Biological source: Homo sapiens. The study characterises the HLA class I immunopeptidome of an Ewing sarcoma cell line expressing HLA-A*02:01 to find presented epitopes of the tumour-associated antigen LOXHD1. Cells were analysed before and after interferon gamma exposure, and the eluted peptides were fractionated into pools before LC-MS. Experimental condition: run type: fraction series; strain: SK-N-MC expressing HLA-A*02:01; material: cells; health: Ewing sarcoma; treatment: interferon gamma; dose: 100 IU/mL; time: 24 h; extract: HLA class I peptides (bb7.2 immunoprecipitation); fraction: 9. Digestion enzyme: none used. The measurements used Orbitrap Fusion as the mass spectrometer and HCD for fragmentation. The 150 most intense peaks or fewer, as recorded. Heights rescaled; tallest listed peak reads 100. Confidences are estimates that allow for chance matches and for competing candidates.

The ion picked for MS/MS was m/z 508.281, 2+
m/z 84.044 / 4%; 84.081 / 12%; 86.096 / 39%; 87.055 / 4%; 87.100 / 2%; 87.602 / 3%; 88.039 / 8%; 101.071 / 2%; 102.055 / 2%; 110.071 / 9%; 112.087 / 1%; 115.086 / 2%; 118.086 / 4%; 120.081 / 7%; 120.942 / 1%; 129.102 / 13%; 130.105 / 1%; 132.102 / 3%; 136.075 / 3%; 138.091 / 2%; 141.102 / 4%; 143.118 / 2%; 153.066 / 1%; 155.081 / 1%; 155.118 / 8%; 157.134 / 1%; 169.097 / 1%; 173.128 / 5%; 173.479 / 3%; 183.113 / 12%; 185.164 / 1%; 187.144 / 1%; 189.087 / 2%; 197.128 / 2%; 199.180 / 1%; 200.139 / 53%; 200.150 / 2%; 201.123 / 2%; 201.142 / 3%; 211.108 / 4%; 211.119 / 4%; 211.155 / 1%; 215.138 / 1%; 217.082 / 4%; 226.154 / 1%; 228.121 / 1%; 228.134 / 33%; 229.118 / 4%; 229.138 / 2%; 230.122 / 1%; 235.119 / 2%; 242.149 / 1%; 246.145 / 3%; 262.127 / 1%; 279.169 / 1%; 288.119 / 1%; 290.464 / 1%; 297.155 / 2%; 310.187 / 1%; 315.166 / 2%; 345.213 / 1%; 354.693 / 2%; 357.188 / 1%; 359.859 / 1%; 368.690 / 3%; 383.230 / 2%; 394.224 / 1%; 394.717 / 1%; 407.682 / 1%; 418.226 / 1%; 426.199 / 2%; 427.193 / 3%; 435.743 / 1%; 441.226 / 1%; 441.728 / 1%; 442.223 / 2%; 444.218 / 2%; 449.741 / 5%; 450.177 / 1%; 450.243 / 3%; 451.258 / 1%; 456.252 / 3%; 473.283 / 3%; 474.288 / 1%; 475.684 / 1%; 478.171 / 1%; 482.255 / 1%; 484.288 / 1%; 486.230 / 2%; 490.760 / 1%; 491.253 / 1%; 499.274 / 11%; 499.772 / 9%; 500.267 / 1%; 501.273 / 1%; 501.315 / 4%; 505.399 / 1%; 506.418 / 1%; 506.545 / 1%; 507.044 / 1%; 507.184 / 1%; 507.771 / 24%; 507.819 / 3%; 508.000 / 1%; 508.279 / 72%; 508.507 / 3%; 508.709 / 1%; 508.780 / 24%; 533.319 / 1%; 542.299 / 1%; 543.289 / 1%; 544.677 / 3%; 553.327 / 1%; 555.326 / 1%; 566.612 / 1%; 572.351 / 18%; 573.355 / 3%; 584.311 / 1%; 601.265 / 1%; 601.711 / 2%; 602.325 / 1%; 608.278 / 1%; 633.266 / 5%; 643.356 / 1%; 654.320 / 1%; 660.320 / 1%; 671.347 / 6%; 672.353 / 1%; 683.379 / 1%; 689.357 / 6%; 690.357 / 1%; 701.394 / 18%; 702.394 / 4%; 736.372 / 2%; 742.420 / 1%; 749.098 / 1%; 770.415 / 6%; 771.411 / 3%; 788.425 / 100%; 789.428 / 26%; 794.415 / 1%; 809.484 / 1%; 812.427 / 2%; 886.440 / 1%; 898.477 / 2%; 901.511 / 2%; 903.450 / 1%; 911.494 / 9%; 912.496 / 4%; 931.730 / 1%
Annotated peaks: 84.044 [imm. E-H2O], 86.096 [imm. L/I], 87.055 [a1], 87.100 [imm. L/I isotope], 101.071 [imm. Q], 102.055 [imm. E], 112.087 [imm. R-NH3], 118.086 [y1], 173.128 [LS-CO internal], 183.113 [LS-H2O internal], 189.087 [SE-CO internal], 200.139 [a2], 201.123 [LS internal], 201.142 [a2 isotope], 211.108 [b2-NH3], 217.082 [SE internal], 228.134 [b2], 229.118 [y2-NH3], 229.138 [b2 isotope], 230.122 [y2-NH3 isotope], 246.145 [y2], 288.119 [SEA internal], 297.155 [b3-H2O], 315.166 [b3], 345.213 [y3], 357.188 [EAR internal], 394.717 [y7 2+], 426.199 [b4-H2O], 441.226 [b8-NH3 2+], 441.728 [b8-NH3 2+ isotope], 444.218 [SEAR internal], 449.741 [b8 2+], 450.243 [b8 2+ isotope], 451.258 [y8 2+], 484.288 [y4-NH3], 499.274 [p-H2O 2+], 499.772 [p-H2O 2+ isotope], 501.315 [y4], 508.279 [p 2+], 508.780 [p 2+ isotope], 555.326 [y5-NH3], 572.351 [y5], 573.355 [y5 isotope], 643.356 [a6], 654.320 [b6-NH3], 671.347 [b6], 672.353 [b6 isotope], 683.379 [y6-H2O], 701.394 [y6], 702.394 [y6 isotope], 742.420 [a7], 770.415 [b7], 788.425 [y7], 789.428 [y7 isotope], 898.477 [b8], 901.511 [y8]
Peptide: NLSEARVQV (0.99)
Formula: C42H74N14O15 | Calculated mass: 1014.5458 Da | Matched intensity: 69% | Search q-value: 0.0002 | Residues whose order the peaks leave open: none